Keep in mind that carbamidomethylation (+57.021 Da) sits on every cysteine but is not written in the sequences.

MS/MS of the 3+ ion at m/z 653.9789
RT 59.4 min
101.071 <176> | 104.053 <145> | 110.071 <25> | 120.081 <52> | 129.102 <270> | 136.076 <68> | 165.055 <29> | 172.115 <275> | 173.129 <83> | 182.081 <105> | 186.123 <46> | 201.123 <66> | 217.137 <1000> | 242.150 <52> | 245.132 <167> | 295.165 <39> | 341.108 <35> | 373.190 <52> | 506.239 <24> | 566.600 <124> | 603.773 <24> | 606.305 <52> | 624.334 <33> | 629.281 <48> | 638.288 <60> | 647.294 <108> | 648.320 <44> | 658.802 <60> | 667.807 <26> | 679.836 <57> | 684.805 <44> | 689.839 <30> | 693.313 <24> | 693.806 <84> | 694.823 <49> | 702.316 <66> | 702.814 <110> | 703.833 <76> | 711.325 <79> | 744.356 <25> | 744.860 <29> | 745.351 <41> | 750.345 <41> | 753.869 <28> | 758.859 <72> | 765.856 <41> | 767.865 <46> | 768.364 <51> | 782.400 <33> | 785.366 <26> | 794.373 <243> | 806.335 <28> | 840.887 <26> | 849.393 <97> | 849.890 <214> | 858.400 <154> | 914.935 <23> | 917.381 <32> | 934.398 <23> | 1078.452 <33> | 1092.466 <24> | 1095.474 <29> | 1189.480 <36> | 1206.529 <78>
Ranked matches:
  MIQGGDFTRGDGTGGKSIY (confidence 99%)
Elemental formula: C83H130N24O29S
Share of listed intensity explained: 56%
Backbone bonds with an ion: 10 of 18
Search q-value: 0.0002
Protein match: Peptidyl-prolyl cis-trans isomerase B (PPIB, P23284)
Location: 101-119
Protein's organism: Homo sapiens
Neutral mass: 1958.915 Da
Order not fixed by the main ion series: G5-D6, T8-D11, G12-T13, G14-S17
What each peak is: 182.081: y1 | 295.165: y2 | 624.334: y6 | 782.400: y8 | 606.305: y12++ | 679.836: y13++ | 765.856: y15++ | 794.373: y16++ | 858.400: y17++ | 914.935: y18++ | 245.132: b2 | 373.190: b3 | 785.366: y16-H2O++ | 849.393: y17-H2O++ | 849.890: y17-NH3++ | 217.137: a2 | 173.129: internal SI-CO | 186.123: internal GK | 201.123: internal SI | 242.150: internal IQ | 101.071: Q immonium | 104.053: M immonium | 120.081: F immonium | 136.076: Y immonium

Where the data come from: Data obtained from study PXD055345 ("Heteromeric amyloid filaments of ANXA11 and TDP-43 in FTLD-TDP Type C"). This one is from Homo sapiens. Sarkosyl-insoluble filaments, HFIP disassembly, urea, reduction/alkylation, chymotrypsin digestion, STAGE-tip fractionation (5-60% MeCN), nanoLC C18, Q Exactive Plus, DDA top15. Sample conditions: material: prefrontal cortex, sarkosyl-insoluble filament extract; clinical group: FTLD-TDP type C; extract: sarkosyl-insoluble, chymotrypsin digest; fraction: 4. The sample was digested using chymotrypsin. How were the spectra acquired? On Q Exactive Plus, using HCD.